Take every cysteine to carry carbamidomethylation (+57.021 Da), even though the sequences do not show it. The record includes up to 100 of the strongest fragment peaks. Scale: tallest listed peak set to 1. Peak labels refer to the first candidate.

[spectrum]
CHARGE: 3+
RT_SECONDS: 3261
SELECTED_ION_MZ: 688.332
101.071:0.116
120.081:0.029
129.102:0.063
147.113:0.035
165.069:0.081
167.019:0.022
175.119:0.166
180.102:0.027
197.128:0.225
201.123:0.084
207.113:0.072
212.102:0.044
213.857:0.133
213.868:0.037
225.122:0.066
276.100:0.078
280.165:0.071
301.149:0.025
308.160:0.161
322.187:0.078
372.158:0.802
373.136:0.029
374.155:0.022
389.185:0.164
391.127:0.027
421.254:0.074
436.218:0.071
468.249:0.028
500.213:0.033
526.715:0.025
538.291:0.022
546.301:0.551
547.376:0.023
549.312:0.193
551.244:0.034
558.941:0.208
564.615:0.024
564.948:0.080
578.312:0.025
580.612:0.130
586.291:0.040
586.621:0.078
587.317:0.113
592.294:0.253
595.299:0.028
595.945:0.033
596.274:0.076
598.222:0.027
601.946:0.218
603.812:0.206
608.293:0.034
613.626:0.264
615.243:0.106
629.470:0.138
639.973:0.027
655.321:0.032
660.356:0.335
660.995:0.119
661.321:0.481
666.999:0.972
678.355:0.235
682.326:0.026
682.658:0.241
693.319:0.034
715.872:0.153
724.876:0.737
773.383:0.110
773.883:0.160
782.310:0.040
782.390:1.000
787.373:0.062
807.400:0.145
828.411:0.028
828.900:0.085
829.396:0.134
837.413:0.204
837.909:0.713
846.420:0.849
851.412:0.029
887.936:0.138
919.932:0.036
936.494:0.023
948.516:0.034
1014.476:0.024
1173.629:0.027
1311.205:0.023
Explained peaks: imm Q 101.07 | imm F 120.08 | y1+ 175.12 | a2+ 197.13 | b2-H2O+ 207.11 | b2+ 225.12 | int(M(ox)Q) 276.10 | b3-CH4SO+ 308.16 | y2+ 322.19 | b3+ 372.16 | int(QDE) 373.14 | int(LM(ox)Q) 389.19 | int(M(ox)QD) 391.13 | y3+ 421.25 | b4-CH4SO+ 436.22 | y7++ 468.25 | b4+ 500.21 | y8++ 546.30 | y4+ 549.31 | b5-CH4SO+ 551.24 | y13+++ 564.62 | y9-NH3++ 595.30 | b5-NH3+ 598.22 | y9++ 603.81 | y14+++ 613.63 | b5+ 615.24 | y10++ 660.36 | parent-CH4SO+++ 667.00 | y5+ 678.36 | parent-H2O+++ 682.33 | parent-NH3+++ 682.66 | b11++ 693.32 | y11-H2O++ 715.87 | y11++ 724.88 | y12-H2O++ 773.38 | y12-NH3++ 773.88 | y12++ 782.39 | y6+ 807.40 | y13-H2O++ 837.41 | y13-NH3++ 837.91 | y13++ 846.42 | y14-CH4SO++ 887.94 | y14++ 919.93
Match: (pyro)-QLM(ox)QDELDRKEEQVFR
Confidence: 0.99
Mods: cyclisation to pyroglutamate on the N-terminus and oxidation on M3
Monoisotopic mass: 2061.9790 Da
Bonds covered: 14 of 15
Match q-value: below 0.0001
From protein: Unconventional myosin-Va (Myo5a, Q99104)
Taxon: Mus musculus
Measured neutral mass: 2061.974 Da
Residues the ladder does not order: Q1-L2

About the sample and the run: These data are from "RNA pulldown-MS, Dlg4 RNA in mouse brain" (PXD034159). The sample originates from Mus musculus. Enzymatic digestion was performed using trypsin. Recorded on Q Exactive HF.